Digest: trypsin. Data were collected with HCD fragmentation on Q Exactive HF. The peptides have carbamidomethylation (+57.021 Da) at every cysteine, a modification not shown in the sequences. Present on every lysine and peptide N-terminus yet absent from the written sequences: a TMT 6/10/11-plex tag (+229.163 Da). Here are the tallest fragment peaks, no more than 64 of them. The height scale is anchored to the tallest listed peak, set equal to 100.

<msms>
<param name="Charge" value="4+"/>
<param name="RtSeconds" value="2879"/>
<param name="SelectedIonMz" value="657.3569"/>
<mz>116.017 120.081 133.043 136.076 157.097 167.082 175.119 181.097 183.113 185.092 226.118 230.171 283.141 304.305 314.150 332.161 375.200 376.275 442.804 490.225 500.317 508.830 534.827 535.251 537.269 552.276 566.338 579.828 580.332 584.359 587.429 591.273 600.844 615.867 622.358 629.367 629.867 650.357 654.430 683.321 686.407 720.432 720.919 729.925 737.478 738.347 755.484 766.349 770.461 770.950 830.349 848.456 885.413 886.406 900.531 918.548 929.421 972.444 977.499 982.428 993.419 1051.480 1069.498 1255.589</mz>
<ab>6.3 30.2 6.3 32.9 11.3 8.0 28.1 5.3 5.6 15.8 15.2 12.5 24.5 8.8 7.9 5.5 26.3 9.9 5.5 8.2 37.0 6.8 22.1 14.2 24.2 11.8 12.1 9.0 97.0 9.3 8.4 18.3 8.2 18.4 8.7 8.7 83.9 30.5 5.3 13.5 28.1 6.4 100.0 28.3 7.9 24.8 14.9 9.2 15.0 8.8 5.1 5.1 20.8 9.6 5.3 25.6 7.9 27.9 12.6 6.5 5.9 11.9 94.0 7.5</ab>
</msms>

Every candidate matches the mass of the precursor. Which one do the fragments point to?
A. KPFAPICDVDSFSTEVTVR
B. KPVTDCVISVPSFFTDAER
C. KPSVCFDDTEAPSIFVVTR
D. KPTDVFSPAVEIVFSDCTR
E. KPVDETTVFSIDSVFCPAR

B = KPVTDCVISVPSFFTDAER.

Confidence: very strong, 99%
Interpreted peaks:
720.919 → b9-H2O 2+
580.332 → b6 2+
1069.498 → y9
629.867 → b7 2+
500.317 → b5 2+
120.081 → immonium F
729.925 → b9 2+
686.407 → b8 2+
175.119 → y1
972.444 → y8
375.200 → y3
738.347 → y6
885.413 → y7
591.273 → y5
185.092 → internal-PS
770.461 → b10-H2O 2+
535.251 → y9 2+
230.171 → cleaved tag
1051.480 → y9-H2O
157.097 → internal-PS-CO
770.950 → b10-NH3 2+
587.429 → b1
490.225 → y4
167.082 → internal-PS-H2O
314.150 → internal-PSF-H2O
1255.589 → y11
133.043 → immonium C(cam)
332.161 → internal-PSF
442.804 → b4 2+